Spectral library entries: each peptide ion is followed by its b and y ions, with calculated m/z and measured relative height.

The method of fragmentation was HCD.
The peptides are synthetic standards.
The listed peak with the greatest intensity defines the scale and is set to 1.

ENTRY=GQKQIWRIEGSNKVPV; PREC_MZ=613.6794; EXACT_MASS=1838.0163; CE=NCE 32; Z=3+
mz | Relative | ion
----- | ----- | -----
118.086 | 0.04 | y1
186.087 | 0.04 | b2
215.139 | 1.00 | y2
314.182 | 0.03 | b3
371.206 | 0.02 | b6^2+
442.241 | 0.04 | b4
505.798 | 0.02 | b8^2+
555.325 | 0.02 | b5
570.320 | 0.02 | b9^2+
598.830 | 0.02 | b10^2+
642.346 | 0.02 | b11^2+
699.368 | 0.06 | b12^2+
763.415 | 0.12 | b13^2+
763.428 | 0.12 | y13^2+
812.950 | 0.19 | b14^2+
1284.706 | 0.02 | y11
END

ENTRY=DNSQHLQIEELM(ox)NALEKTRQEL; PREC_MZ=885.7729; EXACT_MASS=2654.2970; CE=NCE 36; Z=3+
mz | Relative | ion
----- | ----- | -----
132.102 | 0.12 | y1
230.077 | 0.37 | b2
317.109 | 0.15 | b3
387.727 | 0.07 | y6^2+
445.168 | 0.06 | b4
508.790 | 0.13 | y8^2+
533.252 | 0.19 | b9^2+
544.309 | 0.12 | y9^2+
545.304 | 0.26 | y4
582.227 | 0.60 | b5
597.773 | 0.28 | b10^2+
601.330 | 0.14 | y10^2+
646.352 | 0.59 | y5
654.315 | 0.18 | b11^2+
674.848 | 0.11 | y11^2+
695.311 | 0.39 | b6
731.390 | 0.06 | y12^2+
774.447 | 0.74 | y6
795.911 | 0.08 | y13^2+
823.369 | 0.67 | b7
860.433 | 0.11 | y14^2+
903.489 | 1.00 | y7
916.975 | 0.08 | y15^2+
936.453 | 0.39 | b8
1016.573 | 0.79 | y8
1065.496 | 0.30 | b9
1087.611 | 0.37 | y9
1194.539 | 0.43 | b10
1201.654 | 0.44 | y10
1307.623 | 0.12 | b11
END

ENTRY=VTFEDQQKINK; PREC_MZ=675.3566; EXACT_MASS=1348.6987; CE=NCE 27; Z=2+
mz | Relative | ion
----- | ----- | -----
147.113 | 0.14 | y1
201.123 | 0.25 | b2
261.156 | 0.38 | y2
374.240 | 0.15 | y3
437.243 | 0.06 | y7^2+
477.234 | 0.06 | b4
501.764 | 0.09 | y8^2+
502.335 | 0.13 | y4
575.299 | 1.00 | y9^2+
592.261 | 0.06 | b5
602.304 | 0.03 | b10^2+
625.822 | 0.76 | y10^2+
630.393 | 0.10 | y5
720.320 | 0.04 | b6
758.452 | 0.16 | y6
848.378 | 0.09 | b7
873.479 | 0.38 | y7
976.473 | 0.07 | b8
1002.521 | 0.38 | y8
1089.557 | 0.30 | b9
1149.590 | 0.56 | y9
1203.600 | 0.10 | b10
1250.638 | 0.08 | y10
END

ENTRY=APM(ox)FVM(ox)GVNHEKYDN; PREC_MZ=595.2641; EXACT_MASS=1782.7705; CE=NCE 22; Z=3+
mz | Relative | ion
----- | ----- | -----
133.061 | 0.20 | y1
169.097 | 0.33 | b2
248.088 | 0.07 | y2
316.133 | 0.13 | b3
403.177 | 0.11 | y6^2+
411.151 | 0.03 | y3
460.199 | 0.12 | y7^2+
463.201 | 0.11 | b4
538.244 | 0.10 | y9^2+
539.246 | 1.00 | y4
558.752 | 0.08 | b10^2+
562.269 | 0.09 | b5
611.761 | 0.25 | y10^2+
623.273 | 0.04 | b11^2+
661.296 | 0.38 | y11^2+
668.289 | 0.08 | y5
687.321 | 0.06 | b12^2+
709.305 | 0.04 | b6
734.830 | 0.77 | y12^2+
766.326 | 0.04 | b7
768.852 | 0.07 | b13^2+
805.348 | 0.04 | y6
808.348 | 0.94 | y13^2+
826.366 | 0.16 | b14^2+
856.874 | 0.09 | y14^2+
865.395 | 0.04 | b8
919.390 | 0.08 | y7
979.438 | 0.02 | b9
1075.480 | 0.02 | y9
END

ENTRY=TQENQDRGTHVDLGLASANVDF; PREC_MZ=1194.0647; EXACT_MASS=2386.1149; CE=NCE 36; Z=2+
mz | Relative | ion
----- | ----- | -----
230.114 | 0.21 | b2
281.113 | 0.06 | y2
380.182 | 0.06 | y3
473.199 | 0.07 | b4
633.795 | 0.19 | b11^2+
691.308 | 1.00 | b12^2+
747.850 | 0.21 | b13^2+
776.361 | 0.96 | b14^2+
832.903 | 0.24 | b15^2+
868.422 | 0.10 | b16^2+
872.386 | 0.09 | b7
911.938 | 0.07 | b17^2+
929.407 | 0.06 | b8
1030.455 | 0.18 | b9
1167.514 | 0.26 | b10
1266.582 | 0.13 | b11
1381.609 | 0.37 | b12
END

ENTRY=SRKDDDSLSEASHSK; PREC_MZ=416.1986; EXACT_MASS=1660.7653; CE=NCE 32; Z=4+
mz | Relative | ion
----- | ----- | -----
147.113 | 0.73 | y1
234.145 | 0.45 | y2
244.135 | 0.63 | b4^2+
244.140 | 0.63 | b2
265.140 | 0.21 | y5^2+
359.162 | 0.27 | b6^2+
371.204 | 0.39 | y3
373.177 | 0.33 | y7^2+
402.678 | 0.45 | b7^2+
458.236 | 0.73 | y4
459.220 | 0.27 | b8^2+
487.262 | 0.31 | b4
502.736 | 0.26 | b9^2+
529.273 | 1.00 | y5
602.289 | 0.25 | b5
658.315 | 0.30 | y6
717.316 | 0.29 | b6
745.348 | 0.63 | y7
804.348 | 0.36 | b7
945.464 | 0.27 | y9
END

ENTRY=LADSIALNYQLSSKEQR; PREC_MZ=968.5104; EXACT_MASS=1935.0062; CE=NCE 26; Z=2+
mz | Relative | ion
----- | ----- | -----
175.119 | 0.10 | y1
185.128 | 0.08 | b2
303.178 | 0.19 | y2
387.187 | 0.37 | b4
432.220 | 0.18 | y3
571.309 | 0.39 | b6
647.347 | 0.19 | y5
683.360 | 0.12 | y11^2+
684.393 | 0.10 | b7
718.878 | 0.52 | y12^2+
734.379 | 0.63 | y6
798.436 | 0.13 | b8
818.936 | 0.70 | y14^2+
847.463 | 0.35 | y7
876.450 | 0.46 | y15^2+
911.968 | 0.23 | y16^2+
961.499 | 0.39 | b9
975.522 | 0.46 | y8
1138.585 | 0.50 | y9
1252.628 | 1.00 | y10
1365.712 | 0.45 | y11
1436.749 | 0.58 | y12
END